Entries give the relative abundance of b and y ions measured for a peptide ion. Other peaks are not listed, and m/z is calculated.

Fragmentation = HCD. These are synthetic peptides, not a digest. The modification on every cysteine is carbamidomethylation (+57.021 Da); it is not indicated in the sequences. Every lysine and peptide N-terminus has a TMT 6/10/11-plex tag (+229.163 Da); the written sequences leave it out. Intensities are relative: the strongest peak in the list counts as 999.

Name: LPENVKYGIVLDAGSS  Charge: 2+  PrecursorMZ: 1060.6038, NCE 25
343.254 549 b1
436.167 10 y5
549.251 50 y6
569.350 70 b3
648.320 30 y7
680.405 30 b8²⁺
683.393 20 b4
736.948 170 b9²⁺
782.461 40 b5
786.482 300 b10²⁺
818.425 20 y9
843.024 330 b11²⁺
889.480 150 y15²⁺
900.537 999 b12²⁺
936.056 300 b13²⁺
964.567 180 b14²⁺
981.489 20 y10
1008.083 300 b15²⁺
1139.719 30 b6
1302.782 10 b7
1338.747 20 y11
1551.858 10 y13
1571.956 10 b10
1777.953 30 y15

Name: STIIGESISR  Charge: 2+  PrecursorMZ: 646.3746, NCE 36
175.119 869 y1
262.151 150 y2
317.202 509 b1
375.235 90 y3
418.250 519 b2
462.267 929 y4
531.334 919 b3
591.310 20 y5
644.418 899 b4
648.331 599 y6
701.440 400 b5
761.415 629 y7
830.482 999 b6
874.499 440 y8
917.514 909 b7
975.547 609 y9
1030.598 160 b8
1117.630 360 b9

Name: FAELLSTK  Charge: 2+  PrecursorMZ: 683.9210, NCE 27
376.276 420 y1
377.239 839 b1
448.276 430 b2
477.323 360 y2
564.355 999 y3
577.318 859 b3
677.440 779 y4
690.402 789 b4
790.524 619 y5
803.486 629 b5
890.518 200 b6
919.566 380 y6
990.603 519 y7

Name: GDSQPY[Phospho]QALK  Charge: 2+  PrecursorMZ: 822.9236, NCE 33
287.192 60 b1
376.276 539 y1
402.219 659 b2
489.251 210 b3
489.360 170 y2
514.773 40 y6²⁺
560.397 140 y3
617.309 999 b4
688.456 60 y4
714.362 20 b5
931.485 20 y5
957.392 30 b6
1028.538 589 y6
1085.450 40 b7
1156.487 70 b8
1243.629 160 y8
1269.571 100 b9
1358.656 20 y9

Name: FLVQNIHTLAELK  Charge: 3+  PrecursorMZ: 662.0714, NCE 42
376.276 430 y1
377.239 210 b1
489.360 350 y2
490.323 460 b2
541.321 100 b7²⁺
589.391 589 b3
591.845 90 b8²⁺
618.402 260 y3
648.387 10 b9²⁺
689.440 470 y4
717.450 569 b4
748.427 10 b11²⁺
802.524 320 y5
804.488 50 y12²⁺
831.493 999 b5
903.571 290 y6
944.577 350 b6
1040.630 70 y7